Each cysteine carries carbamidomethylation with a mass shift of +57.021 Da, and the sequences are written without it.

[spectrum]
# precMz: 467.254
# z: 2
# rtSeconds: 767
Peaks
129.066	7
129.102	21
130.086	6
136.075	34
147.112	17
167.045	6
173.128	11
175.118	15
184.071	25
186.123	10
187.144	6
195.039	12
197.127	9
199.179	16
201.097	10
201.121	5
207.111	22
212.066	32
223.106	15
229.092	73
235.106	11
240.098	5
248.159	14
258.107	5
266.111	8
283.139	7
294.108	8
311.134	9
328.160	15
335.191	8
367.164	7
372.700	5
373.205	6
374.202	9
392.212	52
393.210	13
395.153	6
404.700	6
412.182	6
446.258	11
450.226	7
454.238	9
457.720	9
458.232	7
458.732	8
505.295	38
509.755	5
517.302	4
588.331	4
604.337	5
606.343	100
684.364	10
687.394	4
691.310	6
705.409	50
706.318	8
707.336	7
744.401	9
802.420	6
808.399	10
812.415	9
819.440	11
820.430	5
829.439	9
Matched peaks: y1 at 147.11; y2 at 248.16; y3 at 335.19; y4 at 392.21; y5 at 505.30; y6 at 606.34; y7 at 705.41; b2 at 229.09; b3 at 328.16; y1-H2O at 129.10; y1-NH3 at 130.09; y4-H2O at 374.20; y6-H2O at 588.33; y7-H2O at 687.39; y8-NH3 at 802.42; b2-NH3 at 212.07; b3-NH3 at 311.13; b4-NH3 at 412.18; a2 at 201.10; int(VT-CO) at 173.13; int(VT) at 201.12
Proposed sequence: NNVTIGSTK
Reliability: confident, 99%
Close rivals: none
Mods: none; Formula: C38H68N12O15; Monoisotopic mass: 932.4927 Da; Bonds covered: 7 of 8; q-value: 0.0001; Source protein: protein-histidine N-methyltransferase (set-27, Q9BL48); Precursor neutral mass: 932.493 Da

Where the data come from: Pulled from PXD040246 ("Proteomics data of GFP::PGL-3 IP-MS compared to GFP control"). The analysed material came from Caenorhabditis elegans. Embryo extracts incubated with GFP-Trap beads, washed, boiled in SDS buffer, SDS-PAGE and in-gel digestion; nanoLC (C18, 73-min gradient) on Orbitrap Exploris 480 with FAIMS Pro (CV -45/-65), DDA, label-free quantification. Conditions of this sample: material: embryos; treatment: heat stress (26 °C); extract: GFP-Trap immunoprecipitation. Digestion enzyme: trypsin. Acquired on Orbitrap Exploris 480 with HCD.